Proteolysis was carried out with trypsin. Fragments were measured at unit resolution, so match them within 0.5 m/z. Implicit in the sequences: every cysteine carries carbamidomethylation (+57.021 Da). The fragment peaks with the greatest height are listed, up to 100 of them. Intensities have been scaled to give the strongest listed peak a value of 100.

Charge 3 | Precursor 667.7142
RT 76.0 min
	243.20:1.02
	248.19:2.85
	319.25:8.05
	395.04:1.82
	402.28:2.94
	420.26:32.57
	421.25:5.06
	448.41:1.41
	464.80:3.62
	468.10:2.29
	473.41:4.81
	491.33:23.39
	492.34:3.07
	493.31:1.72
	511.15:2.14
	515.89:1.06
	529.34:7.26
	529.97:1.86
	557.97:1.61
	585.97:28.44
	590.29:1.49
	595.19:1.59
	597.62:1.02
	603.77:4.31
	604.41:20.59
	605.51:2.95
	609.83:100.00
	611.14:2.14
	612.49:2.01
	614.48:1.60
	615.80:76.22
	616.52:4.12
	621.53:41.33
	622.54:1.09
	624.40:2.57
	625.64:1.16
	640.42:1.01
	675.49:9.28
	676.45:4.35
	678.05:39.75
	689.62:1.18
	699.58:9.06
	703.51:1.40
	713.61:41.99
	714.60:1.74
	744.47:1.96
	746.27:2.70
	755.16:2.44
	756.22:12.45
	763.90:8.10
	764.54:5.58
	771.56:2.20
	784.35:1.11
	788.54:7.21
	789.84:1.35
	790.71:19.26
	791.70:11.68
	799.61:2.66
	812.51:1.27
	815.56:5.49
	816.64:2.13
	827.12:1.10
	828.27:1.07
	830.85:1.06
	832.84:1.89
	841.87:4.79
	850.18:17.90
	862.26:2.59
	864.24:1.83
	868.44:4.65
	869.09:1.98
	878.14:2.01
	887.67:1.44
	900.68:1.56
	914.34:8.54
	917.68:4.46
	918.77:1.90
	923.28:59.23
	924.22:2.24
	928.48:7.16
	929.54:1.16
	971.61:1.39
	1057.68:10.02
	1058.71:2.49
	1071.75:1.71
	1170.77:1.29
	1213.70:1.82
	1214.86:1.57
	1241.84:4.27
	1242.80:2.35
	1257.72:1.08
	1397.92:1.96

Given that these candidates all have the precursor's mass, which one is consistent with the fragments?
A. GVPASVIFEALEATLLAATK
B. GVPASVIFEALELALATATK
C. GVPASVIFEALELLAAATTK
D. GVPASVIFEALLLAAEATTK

B
Ion types: b and y; matched: 17 for A, 21 for B, 18 for C and 14 for D.

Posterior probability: 99%
Fragment matches:
* 615.80 = y12++
* 923.28 = y18++
* 420.26 = y4
* 491.33 = y5
* 604.41 = y6
* 756.22 = b15++
* 675.49 = y7
* 699.58 = b14++
* 914.34 = y18-H2O++
* 319.25 = y3
* 788.54 = y8
* 421.25 = y4 13C
* 473.41 = y5-H2O
* 917.68 = y9
* 676.45 = y7 13C
* 492.34 = y5 13C
* 605.51 = y6 13C
* 402.28 = y4-H2O
* 248.19 = y2
* 624.40 = b7
* 918.77 = y9 13C
* 971.61 = b10